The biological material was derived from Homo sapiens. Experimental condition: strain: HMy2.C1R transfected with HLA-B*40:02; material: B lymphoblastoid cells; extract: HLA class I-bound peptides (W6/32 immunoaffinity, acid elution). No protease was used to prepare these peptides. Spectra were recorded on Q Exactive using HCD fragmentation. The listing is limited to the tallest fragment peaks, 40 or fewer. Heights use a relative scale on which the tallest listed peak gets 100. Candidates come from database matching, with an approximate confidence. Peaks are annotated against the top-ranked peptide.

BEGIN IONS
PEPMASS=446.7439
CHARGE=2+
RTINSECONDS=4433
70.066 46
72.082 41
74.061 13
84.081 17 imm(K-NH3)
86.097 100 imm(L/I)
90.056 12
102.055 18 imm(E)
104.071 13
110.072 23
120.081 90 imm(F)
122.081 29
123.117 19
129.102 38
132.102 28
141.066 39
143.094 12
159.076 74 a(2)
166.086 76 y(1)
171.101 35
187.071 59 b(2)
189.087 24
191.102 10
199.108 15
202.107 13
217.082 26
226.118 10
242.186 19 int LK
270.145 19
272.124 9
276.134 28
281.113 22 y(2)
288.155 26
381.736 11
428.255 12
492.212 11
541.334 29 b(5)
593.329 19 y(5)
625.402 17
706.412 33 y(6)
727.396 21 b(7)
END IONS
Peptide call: GELKIADF [tentative]; alternatively GELKLADF [tentative]
Measured neutral mass: 891.473 Da